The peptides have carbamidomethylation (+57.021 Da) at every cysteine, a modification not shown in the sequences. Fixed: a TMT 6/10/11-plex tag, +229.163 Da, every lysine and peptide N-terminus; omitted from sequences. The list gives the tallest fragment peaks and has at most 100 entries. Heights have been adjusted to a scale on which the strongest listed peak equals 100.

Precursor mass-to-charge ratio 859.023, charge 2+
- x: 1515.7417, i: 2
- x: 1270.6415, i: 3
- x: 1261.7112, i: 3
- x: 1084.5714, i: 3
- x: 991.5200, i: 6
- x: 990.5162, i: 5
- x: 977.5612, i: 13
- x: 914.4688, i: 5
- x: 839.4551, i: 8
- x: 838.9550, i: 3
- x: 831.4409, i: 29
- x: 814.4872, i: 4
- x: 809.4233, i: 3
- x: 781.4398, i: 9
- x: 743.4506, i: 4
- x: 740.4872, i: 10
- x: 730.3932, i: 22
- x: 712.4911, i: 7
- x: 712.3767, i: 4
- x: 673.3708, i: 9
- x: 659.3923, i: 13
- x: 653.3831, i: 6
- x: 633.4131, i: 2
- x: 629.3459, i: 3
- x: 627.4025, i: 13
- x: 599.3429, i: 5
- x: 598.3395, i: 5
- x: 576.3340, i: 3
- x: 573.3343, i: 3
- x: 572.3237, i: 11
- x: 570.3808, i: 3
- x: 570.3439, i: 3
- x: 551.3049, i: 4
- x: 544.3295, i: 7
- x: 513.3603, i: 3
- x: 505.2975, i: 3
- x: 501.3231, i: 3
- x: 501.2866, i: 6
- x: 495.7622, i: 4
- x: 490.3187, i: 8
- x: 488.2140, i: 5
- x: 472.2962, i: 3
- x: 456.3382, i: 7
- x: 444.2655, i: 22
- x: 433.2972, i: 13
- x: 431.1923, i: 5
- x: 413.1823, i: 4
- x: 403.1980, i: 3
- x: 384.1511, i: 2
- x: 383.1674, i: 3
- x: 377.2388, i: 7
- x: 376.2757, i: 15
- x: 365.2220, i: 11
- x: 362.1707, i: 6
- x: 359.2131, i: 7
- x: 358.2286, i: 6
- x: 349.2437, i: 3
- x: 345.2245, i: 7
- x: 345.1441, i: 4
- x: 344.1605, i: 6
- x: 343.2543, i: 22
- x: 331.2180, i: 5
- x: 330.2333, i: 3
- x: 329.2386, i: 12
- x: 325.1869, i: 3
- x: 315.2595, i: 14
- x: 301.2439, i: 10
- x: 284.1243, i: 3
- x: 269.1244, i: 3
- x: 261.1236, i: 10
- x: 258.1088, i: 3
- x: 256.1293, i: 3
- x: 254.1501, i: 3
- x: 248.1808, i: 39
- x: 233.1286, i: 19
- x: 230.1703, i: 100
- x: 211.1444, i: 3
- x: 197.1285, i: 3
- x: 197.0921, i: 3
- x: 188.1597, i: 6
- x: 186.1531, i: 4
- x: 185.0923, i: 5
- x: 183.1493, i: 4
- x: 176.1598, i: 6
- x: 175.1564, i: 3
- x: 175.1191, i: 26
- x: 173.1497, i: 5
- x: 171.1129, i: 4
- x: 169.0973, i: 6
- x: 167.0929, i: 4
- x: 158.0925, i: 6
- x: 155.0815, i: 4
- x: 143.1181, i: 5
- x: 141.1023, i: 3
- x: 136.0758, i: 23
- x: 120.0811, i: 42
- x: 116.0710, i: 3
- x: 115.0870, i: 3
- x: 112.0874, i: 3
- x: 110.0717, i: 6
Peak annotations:
m/z 136.0758: immonium Y
m/z 230.1703: tag ion
m/z 315.2595: a1
m/z 343.2543: b1
m/z 376.2757: y1
m/z 433.2972: y2
m/z 456.3382: b2
m/z 490.3187: y3
m/z 513.3603: b3
m/z 570.3808: b4
m/z 627.4025: b5
m/z 653.3831: y4
m/z 712.4911: a6
m/z 740.4872: b6
m/z 781.4398: y6
m/z 977.5612: y8
m/z 1261.7112: y12
Best candidate: IIGGGLPVGAYGGK - 0.99
PTMs: only the fixed ones; Chemical formula: C74[13C]8H135N17[15N]2O20; Theoretical neutral mass: 1716.0340 Da; Matched intensity: 32%; Bond coverage: 11 of 13; Precursor neutral mass: 1716.031 Da

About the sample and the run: Material from Synechococcus elongatus PCC 7942 = FACHB-805 was analysed. Experimental condition: strain: PCC 7942. The sample was digested using trypsin. Instrument for these spectra: Q Exactive HF.